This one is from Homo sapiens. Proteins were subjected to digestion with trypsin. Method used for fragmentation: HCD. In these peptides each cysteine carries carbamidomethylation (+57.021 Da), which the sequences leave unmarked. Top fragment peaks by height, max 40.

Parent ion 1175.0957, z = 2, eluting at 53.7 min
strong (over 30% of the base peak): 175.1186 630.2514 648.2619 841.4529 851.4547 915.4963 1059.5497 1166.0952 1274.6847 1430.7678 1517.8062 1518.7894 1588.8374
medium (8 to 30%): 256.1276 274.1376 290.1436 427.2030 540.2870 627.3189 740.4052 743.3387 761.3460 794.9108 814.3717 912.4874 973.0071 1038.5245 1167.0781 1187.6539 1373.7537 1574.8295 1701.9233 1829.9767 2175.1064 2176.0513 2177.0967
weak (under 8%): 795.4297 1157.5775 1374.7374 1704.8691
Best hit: SSVMDGAIASGVSKFATLSLHDR, firm
Mods: none
Formula: C100H165N29O34S
Calculated mass: 2348.1794 Da
Precursor mass error: -1.1 ppm
Bond coverage: 19 of 22
Source protein: WD repeat-containing protein 20 (WDR20, Q8TBZ3)
Position in protein: 447-469
Measured neutral mass: 2348.177 Da
Matched peaks:
- 175.1186: y1
- 256.1276: b3-H2O
- 274.1376: b3
- 290.1436: y2
- 427.2030: y3
- 540.2870: y4
- 627.3189: y5
- 630.2514: b7-H2O
- 648.2619: b7
- 740.4052: y6
- 743.3387: b8-H2O
- 761.3460: b8
- 794.9108: y15^2
- 814.3717: b9-H2O
- 841.4529: y7
- 851.4547: y16^2
- 912.4874: y8
- 915.4963: y18^2
- 973.0071: y19^2
- 1038.5245: y20^2
- 1059.5497: y9
- 1166.0952: p-H2O^2
- 1187.6539: y10
- 1274.6847: y11
- 1373.7537: y12
- 1430.7678: y13
- 1517.8062: y14
- 1588.8374: y15
- 1701.9233: y16
- 1704.8691: b18-H2O
- 1829.9767: y18